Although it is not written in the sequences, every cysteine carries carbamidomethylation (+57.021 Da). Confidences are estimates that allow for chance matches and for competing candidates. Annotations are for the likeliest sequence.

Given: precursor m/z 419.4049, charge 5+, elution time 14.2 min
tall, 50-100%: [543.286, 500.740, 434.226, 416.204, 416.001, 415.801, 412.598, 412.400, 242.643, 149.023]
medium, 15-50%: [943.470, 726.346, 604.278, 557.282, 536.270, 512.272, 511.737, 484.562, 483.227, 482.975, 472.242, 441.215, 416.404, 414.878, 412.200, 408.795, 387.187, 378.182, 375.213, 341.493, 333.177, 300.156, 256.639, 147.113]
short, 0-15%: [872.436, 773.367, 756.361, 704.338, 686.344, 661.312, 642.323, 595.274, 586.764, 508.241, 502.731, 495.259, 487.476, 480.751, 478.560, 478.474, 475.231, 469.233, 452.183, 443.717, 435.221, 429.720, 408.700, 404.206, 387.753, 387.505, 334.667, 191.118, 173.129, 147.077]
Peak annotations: {"147.113": "y1", "333.177": "y3", "434.226": "y4", "642.323": "y6", "756.361": "y7", "511.737": "y9^2", "341.493": "y9^3", "604.278": "y11^2", "704.338": "y13^2", "375.213": "b3", "512.272": "b4", "256.639": "b4^2", "300.156": "b5^2", "686.344": "b6", "773.367": "b7", "387.187": "b7^2", "943.470": "b9", "472.242": "b9^2", "536.270": "b10^2", "726.346": "b13^2", "484.562": "b13^3", "508.241": "b14^3", "502.731": "y9-H2O^2", "595.274": "y11-H2O^2", "334.667": "b6-H2O^2", "378.182": "b7-H2O^2", "435.221": "b8-NH3^2", "191.118": "a2", "415.801": "parent-H2O^5", "416.001": "parent-NH3^5", "416.204": "parent-NH3^5 M+1", "416.404": "parent-NH3^5 M+2"}
Best hit: AFRHSSSLGQHENAHTGEK (99%)
Formula: C87H133N31O30
Error: +2.2 ppm
Intensity explained: 53%
Protein: Zinc finger protein 90 homolog (ZFP90, Q8TF47)
Position in protein: 290-308
Taxon: Homo sapiens
Residues the ladder does not order: A1-R3, H11-E12, G17-E18

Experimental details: The sample is from Homo sapiens. Sample conditions: strain: U2OS; extract: His10-SUMO-2 conjugate purification (denaturing). The sample was digested using trypsin. Fragmentation = HCD.